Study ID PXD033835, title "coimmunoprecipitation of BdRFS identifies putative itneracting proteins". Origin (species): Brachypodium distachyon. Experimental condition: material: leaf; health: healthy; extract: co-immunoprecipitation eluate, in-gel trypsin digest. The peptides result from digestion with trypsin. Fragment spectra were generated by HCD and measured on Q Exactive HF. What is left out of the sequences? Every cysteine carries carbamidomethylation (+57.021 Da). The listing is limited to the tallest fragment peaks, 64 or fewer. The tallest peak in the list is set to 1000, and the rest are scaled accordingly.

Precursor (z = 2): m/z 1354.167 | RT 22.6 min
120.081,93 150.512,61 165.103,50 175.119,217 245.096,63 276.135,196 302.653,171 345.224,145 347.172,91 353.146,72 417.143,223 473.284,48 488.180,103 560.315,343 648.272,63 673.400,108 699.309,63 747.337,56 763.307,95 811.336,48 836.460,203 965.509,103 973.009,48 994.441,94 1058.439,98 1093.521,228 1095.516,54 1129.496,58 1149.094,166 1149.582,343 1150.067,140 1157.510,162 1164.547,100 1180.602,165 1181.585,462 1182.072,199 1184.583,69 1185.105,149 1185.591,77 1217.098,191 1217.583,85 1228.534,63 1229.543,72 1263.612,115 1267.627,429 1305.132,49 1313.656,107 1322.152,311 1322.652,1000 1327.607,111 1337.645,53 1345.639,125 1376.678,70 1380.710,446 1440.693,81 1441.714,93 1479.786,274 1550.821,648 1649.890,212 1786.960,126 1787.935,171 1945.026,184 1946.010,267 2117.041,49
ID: FQAPM(+15.99)GDGTHVAVLSSQEYISQGLR
Posterior probability: 99%
Matched intensity: 55% | Cleavages seen: 19 of 24 | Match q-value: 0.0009 | Source protein: Ribulose bisphosphate carboxylase/oxygenase activase, chloroplastic (LOC100836073, I1IJ15) | Organism: Brachypodium distachyon | Order not shown by the fragments: F1-Q2, P4-M5, G8-T9, S16-Q17, G23-L24
Peak labels:
120.081,93(imm. F) 150.512,61(?) 165.103,50(?) 175.119,217(y1) 245.096,63(int PM(+15.99)) 276.135,196(b2) 302.653,171(?) 345.224,145(y3) 347.172,91(b3) 353.146,72(?) 417.143,223(int PM(+15.99)GD) 473.284,48(y4) 488.180,103(?) 560.315,343(y5) 648.272,63(b6) 673.400,108(y6) 699.309,63(b7-CH4SO) 747.337,56(?) 763.307,95(b7) 811.336,48(?) 836.460,203(y7) 965.509,103(y8) 973.009,48(y18++) 994.441,94(b10-CH4SO) 1058.439,98(b10) 1093.521,228(?) 1095.516,54(?) 1129.496,58(?) 1149.094,166(?) 1149.582,343(?) 1150.067,140(?) 1157.510,162(b11) 1164.547,100(b12-CH4SO) 1180.602,165(y10) 1181.585,462(?) 1182.072,199(b22++) 1184.583,69(?) 1185.105,149(?) 1185.591,77(?) 1217.098,191(?) 1217.583,85(?) 1228.534,63(b12) 1229.543,72(b12 isotope) 1263.612,115(b13-CH4SO) 1267.627,429(y11) 1305.132,49(?) 1313.656,107(?) 1322.152,311(?) 1322.652,1000(?) 1327.607,111(b13) 1337.645,53(?) 1345.639,125(prec-NH3++) 1376.678,70(?) 1380.710,446(y12) 1440.693,81(b14) 1441.714,93(?) 1479.786,274(y13) 1550.821,648(y14) 1649.890,212(y15) 1786.960,126(y16) 1787.935,171(?) 1945.026,184(y18) 1946.010,267(?) 2117.041,49(y20)